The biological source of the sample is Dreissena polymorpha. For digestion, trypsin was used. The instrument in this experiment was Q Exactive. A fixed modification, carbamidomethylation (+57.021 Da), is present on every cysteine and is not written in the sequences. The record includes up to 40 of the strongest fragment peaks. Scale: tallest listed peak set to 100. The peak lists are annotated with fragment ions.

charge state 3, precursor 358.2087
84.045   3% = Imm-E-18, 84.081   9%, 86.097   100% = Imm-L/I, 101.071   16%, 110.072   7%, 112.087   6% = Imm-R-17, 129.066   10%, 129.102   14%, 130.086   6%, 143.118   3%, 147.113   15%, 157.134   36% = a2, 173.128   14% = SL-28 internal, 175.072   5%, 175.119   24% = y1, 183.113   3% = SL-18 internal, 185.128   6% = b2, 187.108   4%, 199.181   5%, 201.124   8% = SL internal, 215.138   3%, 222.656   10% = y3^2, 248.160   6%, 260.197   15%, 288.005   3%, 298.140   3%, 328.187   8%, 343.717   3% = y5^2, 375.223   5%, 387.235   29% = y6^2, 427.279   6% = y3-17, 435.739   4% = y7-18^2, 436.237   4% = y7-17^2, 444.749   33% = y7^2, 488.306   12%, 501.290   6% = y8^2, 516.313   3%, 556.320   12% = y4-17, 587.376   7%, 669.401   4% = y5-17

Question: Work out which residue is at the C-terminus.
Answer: Arginine, R.

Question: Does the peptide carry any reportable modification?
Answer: Negative.

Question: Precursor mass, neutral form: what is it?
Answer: A neutral mass of 1071.604 Da follows from (m/z − 1.00728) × 3.

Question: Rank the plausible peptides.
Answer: ALDSLELRR
Estimated confidence: almost certain, 99%